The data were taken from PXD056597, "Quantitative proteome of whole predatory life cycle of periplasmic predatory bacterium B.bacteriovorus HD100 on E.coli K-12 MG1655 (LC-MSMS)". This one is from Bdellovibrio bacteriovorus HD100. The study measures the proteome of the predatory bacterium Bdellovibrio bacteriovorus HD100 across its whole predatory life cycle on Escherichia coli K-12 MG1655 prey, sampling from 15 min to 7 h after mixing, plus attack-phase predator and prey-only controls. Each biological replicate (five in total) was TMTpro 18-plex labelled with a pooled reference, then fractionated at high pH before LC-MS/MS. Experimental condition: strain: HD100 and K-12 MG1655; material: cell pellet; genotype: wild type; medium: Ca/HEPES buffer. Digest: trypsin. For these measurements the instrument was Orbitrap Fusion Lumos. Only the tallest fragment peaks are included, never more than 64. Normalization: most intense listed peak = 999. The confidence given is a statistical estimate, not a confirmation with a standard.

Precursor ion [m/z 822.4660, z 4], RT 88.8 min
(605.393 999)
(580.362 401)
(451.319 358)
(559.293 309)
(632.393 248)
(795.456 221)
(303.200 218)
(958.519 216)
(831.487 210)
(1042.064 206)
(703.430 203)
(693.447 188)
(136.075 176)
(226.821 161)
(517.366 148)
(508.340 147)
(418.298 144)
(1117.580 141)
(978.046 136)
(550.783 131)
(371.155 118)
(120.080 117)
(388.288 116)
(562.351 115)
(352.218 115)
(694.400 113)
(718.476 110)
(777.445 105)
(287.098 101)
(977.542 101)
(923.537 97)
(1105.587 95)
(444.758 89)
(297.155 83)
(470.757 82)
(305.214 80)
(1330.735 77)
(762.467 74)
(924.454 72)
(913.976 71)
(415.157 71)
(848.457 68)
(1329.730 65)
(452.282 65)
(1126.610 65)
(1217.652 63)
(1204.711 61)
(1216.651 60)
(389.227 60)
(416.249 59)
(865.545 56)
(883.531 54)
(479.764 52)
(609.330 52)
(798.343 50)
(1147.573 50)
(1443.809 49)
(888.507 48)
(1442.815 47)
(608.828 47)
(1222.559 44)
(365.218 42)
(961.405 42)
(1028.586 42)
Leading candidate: [TMTpro]-FIETYFSESLK[TMTpro]EPALTEIEK[TMTpro]
Conf.: 99%
Elemental formula: C134[13C]21H243N25[15N]6O45; Calculated monoisotopic mass: 3285.8206 Da; Mass error: +4.3 ppm; Backbone bonds with an ion: 11 of 19; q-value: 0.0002; Protein match: Pyruvate carboxylase (Bd3578, Q6MHG7); Species: Bdellovibrio bacteriovorus; Neutral mass: 3285.835 Da; Stretches of unproven order: I2-T4, S7-L10, P13-L15, T16-E17
Matched peaks:
(605.393 999) (none)
(580.362 401) (y2)
(451.319 358) (y1)
(559.293 309) (none)
(632.393 248) (none)
(795.456 221) (b4)
(303.200 218) (none)
(958.519 216) (b5)
(831.487 210) (none)
(1042.064 206) (b12(2+))
(703.430 203) (none)
(693.447 188) (y3)
(136.075 176) (Imm-Y)
(226.821 161) (none)
(517.366 148) (none)
(508.340 147) (none)
(418.298 144) (none)
(1117.580 141) (none)
(978.046 136) (b11(2+) 13C)
(550.783 131) (none)
(371.155 118) (none)
(120.080 117) (Imm-F)
(388.288 116) (none)
(562.351 115) (y2-H2O)
(352.218 115) (none)
(694.400 113) (none)
(718.476 110) (none)
(777.445 105) (b4-H2O)
(287.098 101) (none)
(977.542 101) (b11(2+))
(923.537 97) (y5)
(1105.587 95) (b6)
(444.758 89) (none)
(297.155 83) (none)
(470.757 82) (none)
(305.214 80) (tag ion)
(1330.735 77) (none)
(762.467 74) (internal ESLK[TMTpro])
(924.454 72) (none)
(913.976 71) (none)
(415.157 71) (none)
(848.457 68) (none)
(1329.730 65) (none)
(452.282 65) (b1)
(1126.610 65) (none)
(1217.652 63) (none)
(1204.711 61) (y8)
(1216.651 60) (none)
(389.227 60) (none)
(416.249 59) (none)
(865.545 56) (none)
(883.531 54) (y10(2+))
(479.764 52) (none)
(609.330 52) (none)
(798.343 50) (none)
(1147.573 50) (none)
(1443.809 49) (none)
(888.507 48) (none)
(1442.815 47) (none)
(608.828 47) (none)
(1222.559 44) (none)
(365.218 42) (none)
(961.405 42) (none)
(1028.586 42) (none)